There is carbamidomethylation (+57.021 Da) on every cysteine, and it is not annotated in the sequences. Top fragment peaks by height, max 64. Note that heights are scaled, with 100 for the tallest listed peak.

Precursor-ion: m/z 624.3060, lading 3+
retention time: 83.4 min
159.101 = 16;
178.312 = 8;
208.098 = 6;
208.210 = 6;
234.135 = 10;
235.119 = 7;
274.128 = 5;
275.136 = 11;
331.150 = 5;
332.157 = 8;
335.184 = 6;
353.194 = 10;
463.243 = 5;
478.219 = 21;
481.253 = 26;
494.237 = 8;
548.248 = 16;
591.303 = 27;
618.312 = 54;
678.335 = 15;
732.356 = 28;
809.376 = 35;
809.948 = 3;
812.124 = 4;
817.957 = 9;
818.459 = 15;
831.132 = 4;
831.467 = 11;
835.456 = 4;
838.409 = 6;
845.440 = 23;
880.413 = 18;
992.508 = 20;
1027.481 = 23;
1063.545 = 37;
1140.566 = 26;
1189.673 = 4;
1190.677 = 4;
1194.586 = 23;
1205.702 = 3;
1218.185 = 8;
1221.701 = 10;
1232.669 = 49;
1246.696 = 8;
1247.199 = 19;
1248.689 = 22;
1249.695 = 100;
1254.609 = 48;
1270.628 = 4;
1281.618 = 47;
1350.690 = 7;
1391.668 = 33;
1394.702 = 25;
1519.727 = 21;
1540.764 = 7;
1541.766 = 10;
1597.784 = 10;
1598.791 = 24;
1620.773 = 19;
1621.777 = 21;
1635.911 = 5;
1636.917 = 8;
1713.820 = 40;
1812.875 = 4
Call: HPTQHNLFAMSLFGDR
ID confidence: confident, 99%
Modified residues: none | Molecular formula: C83H123N25O23S | Calculated monoisotopic mass: 1869.8944 Da | Precursor error: +0.9 ppm | Matched intensity: 68% | Bond coverage: 14 of 15 | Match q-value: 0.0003 | Taxon: Homo sapiens | Order taken from the database: H1-P2
Peak identities: z1 at 159.101, b2 at 235.119, z2 at 274.128, z2+H at 275.136, z3 at 331.150, z3+H at 332.157, c3 at 353.194, z4 at 478.219, c4 at 481.253, y4 at 494.237, z5 at 591.303, c5 at 618.312, z6 at 678.335, c6 at 732.356, z7 at 809.376, c7 at 845.440, z8 at 880.413, c8 at 992.508, z9 at 1027.481, c9 at 1063.545, z10 at 1140.566, c10 at 1194.586, z11 at 1254.609, y11 at 1270.628, c11 at 1281.618, z12 at 1391.668, c12 at 1394.702, z13 at 1519.727, c13-H at 1540.764, c13 at 1541.766, c14-H at 1597.784, c14 at 1598.791, z14 at 1620.773, z14+H at 1621.777, c15 at 1713.820

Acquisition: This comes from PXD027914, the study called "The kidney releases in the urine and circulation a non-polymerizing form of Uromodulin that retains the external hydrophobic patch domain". Derived from Homo sapiens. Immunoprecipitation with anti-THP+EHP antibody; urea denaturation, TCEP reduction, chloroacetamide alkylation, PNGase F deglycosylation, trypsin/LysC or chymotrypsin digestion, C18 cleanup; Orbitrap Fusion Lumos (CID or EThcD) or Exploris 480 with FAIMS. Recorded for this sample: method: Orbitrap Fusion Lumos, trypsin digest, EThcD. The protease here was trypsin. Ions fragmented via EThcD.